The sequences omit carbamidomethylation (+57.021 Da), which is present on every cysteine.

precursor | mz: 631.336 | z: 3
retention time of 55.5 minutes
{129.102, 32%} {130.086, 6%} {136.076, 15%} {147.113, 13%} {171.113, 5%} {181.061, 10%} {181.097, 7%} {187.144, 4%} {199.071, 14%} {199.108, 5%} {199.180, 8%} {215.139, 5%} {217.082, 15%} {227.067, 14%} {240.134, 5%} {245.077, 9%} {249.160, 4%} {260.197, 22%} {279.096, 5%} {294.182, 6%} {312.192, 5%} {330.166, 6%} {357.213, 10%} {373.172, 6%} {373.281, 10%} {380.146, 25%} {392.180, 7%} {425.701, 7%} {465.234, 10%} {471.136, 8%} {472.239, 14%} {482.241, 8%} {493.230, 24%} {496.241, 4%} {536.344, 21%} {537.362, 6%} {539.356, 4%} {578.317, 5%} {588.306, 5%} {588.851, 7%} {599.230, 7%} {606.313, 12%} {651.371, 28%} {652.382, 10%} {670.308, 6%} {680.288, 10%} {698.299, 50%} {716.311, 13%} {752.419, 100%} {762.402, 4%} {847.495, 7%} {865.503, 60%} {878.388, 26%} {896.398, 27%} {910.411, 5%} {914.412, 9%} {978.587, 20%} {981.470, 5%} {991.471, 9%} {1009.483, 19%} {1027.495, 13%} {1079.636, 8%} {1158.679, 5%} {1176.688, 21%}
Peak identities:
  147.113 y1+
  260.197 y2+
  373.281 y3+
  187.144 y3++
  536.344 y4+
  651.371 y5+
  752.419 y6+
  865.503 y7+
  978.587 y8+
  1079.636 y9+
  1176.688 y10+
  588.851 y10++
  245.077 b2+
  716.311 b6+
  914.412 b8+
  1027.495 b9+
  129.102 y1-H2O+
  130.086 y1-NH3+
  847.495 y7-H2O+
  1158.679 y10-H2O+
  227.067 b2-H2O+
  471.136 b4-H2O+
  599.230 b5-H2O+
  698.299 b6-H2O+
  896.398 b8-H2O+
  1009.483 b9-H2O+
  217.082 a2+
  171.113 int. PT-CO
  181.097 int. PT-H2O
  199.108 int. PT
  215.139 int. TL
  279.096 int. DY
  294.182 int. PTL-H2O
  312.192 int. PTL
  330.166 int. LTD
  357.213 int. EKV
  373.172 int. N(deam)EK
  380.146 int. TDY
  392.180 int. DYI
  472.239 int. N(deam)EKV
  493.230 int. LTDY
  136.076 imm Y
Best match: EDN(deam)EKVPTLLTDYILK, probability 99%
Modifications: deamidation on N3 | Calculated mass: 1890.9826 Da | Protein: Fasciculation and elongation protein zeta-1 (FEZ1, Q99689) | Observed mass: 1890.986 Da | Order taken from the database: E1-D2, N3-V6

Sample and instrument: Organism(s): Homo sapiens. Proteins were cut into peptides with trypsin. The technique used to fragment the peptides was HCD.